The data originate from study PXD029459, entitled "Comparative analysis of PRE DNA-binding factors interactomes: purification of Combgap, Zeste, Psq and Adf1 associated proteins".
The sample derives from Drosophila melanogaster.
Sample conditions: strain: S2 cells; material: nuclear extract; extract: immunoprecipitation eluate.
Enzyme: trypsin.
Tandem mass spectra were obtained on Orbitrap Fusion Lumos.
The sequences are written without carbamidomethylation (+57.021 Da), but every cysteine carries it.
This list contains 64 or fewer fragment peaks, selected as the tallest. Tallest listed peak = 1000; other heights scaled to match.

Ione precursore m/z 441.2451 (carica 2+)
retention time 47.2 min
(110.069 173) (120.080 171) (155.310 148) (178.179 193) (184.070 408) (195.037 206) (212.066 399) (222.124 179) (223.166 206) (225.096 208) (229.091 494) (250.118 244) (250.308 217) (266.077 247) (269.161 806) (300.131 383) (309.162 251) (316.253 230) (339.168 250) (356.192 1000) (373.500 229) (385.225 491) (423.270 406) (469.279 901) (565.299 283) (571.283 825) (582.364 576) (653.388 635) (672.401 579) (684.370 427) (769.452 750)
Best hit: NNALLSHL
Assignment confidence: almost certain, 99%
Alternatives: none close
Modifications: none; Formula: C38H64N12O12; Intensity explained: 43%; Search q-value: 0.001; From protein: Chloride intracellular channel Clic (Clic, Q9VY78); Residues: 144-151; Species: Drosophila melanogaster; Precursor neutral mass: 880.476 Da; Cleavage: one end was not made by the enzyme
Labelled peaks: 110.069 immonium H | 212.066 b2-NH3 | 229.091 b2 | 269.161 y2 | 300.131 b3 | 356.192 y3 | 469.279 y4 | 582.364 y5 | 653.388 y6